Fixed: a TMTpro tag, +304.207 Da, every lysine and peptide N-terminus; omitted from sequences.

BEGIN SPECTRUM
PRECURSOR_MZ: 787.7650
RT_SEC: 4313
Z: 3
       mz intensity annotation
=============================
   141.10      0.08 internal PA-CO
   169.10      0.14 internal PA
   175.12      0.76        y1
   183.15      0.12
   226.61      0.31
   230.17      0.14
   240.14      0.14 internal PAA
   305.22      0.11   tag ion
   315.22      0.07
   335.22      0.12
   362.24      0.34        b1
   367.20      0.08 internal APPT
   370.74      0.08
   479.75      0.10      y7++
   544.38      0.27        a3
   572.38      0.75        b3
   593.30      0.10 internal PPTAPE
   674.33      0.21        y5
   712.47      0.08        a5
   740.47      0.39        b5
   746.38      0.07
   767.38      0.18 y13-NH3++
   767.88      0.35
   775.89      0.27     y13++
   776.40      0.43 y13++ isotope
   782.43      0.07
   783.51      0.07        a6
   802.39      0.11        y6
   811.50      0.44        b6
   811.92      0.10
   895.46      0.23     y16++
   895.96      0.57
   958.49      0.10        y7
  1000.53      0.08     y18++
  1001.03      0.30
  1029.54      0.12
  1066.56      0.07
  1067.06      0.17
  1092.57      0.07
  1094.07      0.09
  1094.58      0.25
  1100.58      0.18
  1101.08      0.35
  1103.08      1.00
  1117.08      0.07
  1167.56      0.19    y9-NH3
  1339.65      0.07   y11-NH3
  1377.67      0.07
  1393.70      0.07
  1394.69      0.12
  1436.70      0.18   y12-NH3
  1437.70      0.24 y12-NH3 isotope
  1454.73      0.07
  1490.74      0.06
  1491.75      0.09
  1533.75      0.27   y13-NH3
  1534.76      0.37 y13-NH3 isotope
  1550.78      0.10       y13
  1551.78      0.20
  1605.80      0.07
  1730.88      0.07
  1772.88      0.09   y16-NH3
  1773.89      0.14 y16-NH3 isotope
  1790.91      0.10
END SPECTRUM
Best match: GPLPAAPPTAPERQPSWER
Probability correct: 99%
PTMs: only the fixed ones
Calculated mass: 2360.2562 Da
Precursor error: +7.2 ppm
Backbone bonds with an ion: 8 of 18
Protein: Reticulon-4 (Rtn4, Q99P72)
Protein positions: 90-108
Organism: Mus musculus
Order not fixed by the main ion series: P2-L3, P4-A5, P7-E12, P15-E18

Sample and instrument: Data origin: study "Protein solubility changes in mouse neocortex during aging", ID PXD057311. In terms of species, the sample is from Mus musculus. Sample conditions: run type: fraction series; material: neocortex; fraction: basic pH fraction 64. Protein digestion was performed with trypsin. The instrument in this experiment was Orbitrap Exploris 480; ions were fragmented by HCD.